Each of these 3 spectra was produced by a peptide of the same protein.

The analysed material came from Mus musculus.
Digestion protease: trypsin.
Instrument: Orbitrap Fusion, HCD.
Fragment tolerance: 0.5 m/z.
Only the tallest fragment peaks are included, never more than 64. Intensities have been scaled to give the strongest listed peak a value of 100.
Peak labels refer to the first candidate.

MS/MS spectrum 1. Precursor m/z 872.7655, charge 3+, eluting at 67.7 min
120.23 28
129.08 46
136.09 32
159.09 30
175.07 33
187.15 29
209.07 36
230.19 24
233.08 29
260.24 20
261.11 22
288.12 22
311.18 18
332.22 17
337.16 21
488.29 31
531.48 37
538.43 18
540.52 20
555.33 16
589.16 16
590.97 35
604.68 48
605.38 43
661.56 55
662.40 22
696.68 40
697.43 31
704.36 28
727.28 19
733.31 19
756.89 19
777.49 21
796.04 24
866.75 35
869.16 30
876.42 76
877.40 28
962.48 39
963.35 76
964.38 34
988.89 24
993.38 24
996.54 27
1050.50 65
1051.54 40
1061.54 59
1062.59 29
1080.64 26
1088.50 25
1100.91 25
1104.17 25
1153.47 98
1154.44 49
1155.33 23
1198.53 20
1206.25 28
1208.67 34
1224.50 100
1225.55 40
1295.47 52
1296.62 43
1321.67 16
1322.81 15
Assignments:
129.08: y1-H2O
230.19: b2
260.24: y2
311.18: b3-H2O
488.29: y4
531.48: b10++
661.56: b12++
696.68: b13++
704.36: y6
866.75: precursor-H2O+++
876.42: y8
877.40: y8 M+1
962.48: b9
963.35: y9
964.38: y9 M+1
1050.50: y10
1051.54: y10 M+1
1061.54: b10
1062.59: b10 M+1
1080.64: y21++
1153.47: y11
1154.44: y11 M+1
1208.67: b11
1224.50: y12
1225.55: y12 M+1
1295.47: y13
1296.62: y13 M+1
1321.67: b12
1322.81: b12 M+1
Suggested sequence: TKVKFDDGAVFLAACSSGDTDEVLK (confidence 0.99)

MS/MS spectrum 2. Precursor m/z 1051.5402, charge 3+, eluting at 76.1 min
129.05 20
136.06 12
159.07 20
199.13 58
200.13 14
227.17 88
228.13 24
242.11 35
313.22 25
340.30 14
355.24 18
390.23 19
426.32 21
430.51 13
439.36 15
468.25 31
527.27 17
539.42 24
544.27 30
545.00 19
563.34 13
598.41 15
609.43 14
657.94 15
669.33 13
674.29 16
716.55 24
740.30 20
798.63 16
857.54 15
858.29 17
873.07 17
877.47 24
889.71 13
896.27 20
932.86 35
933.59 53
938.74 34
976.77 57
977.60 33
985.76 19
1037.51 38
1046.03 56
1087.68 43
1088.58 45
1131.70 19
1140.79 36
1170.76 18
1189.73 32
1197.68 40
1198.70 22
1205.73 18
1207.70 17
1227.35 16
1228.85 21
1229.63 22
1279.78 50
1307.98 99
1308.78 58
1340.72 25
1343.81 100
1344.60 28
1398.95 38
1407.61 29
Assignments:
129.05: y1-H2O
136.06: imm Y
159.07: imm W
199.13: a2
227.17: b2
340.30: b3
390.23: y3
439.36: y8++
468.25: b4
527.27: y4
539.42: b5
544.27: y10++ or b10++
598.41: y5
669.33: y6
716.55: y13++
740.30: y7
857.54: b8-NH3
877.47: y8
938.74: y25+++
1087.68: y10 or b10
1197.68: y21++
1307.98: y23++
1407.61: y25++
Suggested sequence: LLIQAGYDVNIKDYDGWTPLHAAAHWGK (confidence 0.99)

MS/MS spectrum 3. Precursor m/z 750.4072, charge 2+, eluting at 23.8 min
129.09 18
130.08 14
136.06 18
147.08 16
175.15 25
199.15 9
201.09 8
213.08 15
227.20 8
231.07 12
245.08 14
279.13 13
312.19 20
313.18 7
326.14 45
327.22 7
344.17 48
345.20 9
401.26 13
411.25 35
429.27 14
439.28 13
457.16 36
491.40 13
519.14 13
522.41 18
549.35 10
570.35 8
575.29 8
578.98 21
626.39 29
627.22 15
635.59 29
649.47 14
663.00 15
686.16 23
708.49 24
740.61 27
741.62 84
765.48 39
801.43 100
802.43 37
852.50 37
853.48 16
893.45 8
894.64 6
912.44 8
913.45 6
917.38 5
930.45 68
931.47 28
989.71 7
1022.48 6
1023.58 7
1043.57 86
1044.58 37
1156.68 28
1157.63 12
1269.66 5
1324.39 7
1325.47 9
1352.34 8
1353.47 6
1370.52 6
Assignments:
175.15: y1
213.08: b2-H2O
231.07: b2
245.08: y2-NH3
326.14: b3-H2O
344.17: b3
401.26: y7++
429.27: a4 or y4-H2O
439.28: b4-H2O
457.16: b4
522.41: y9++
570.35: b5
575.29: y5
578.98: y10++
626.39: y11-H2O++
635.59: y11++
686.16: y12++
741.62: precursor-H2O++
801.43: y7
802.43: y7 M+1
912.44: y8-H2O
930.45: y8
931.47: y8 M+1
1043.57: y9
1044.58: y9 M+1
1156.68: y10
1157.63: y10 M+1
1269.66: y11
Suggested sequence: ETLIIEPEKNASR (confidence 0.99)

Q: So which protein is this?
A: Protein phosphatase 1 regulatory subunit 12A (Ppp1r12a, Q9DBR7).

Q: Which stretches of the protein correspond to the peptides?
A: TKVKFDDGAVFLAACSSGDTDEVLK (34-58), LLIQAGYDVNIKDYDGWTPLHAAAHWGK (217-244), ETLIIEPEKNASR (321-333).

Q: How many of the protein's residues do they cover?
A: 66 of 1029 residues covered (6%).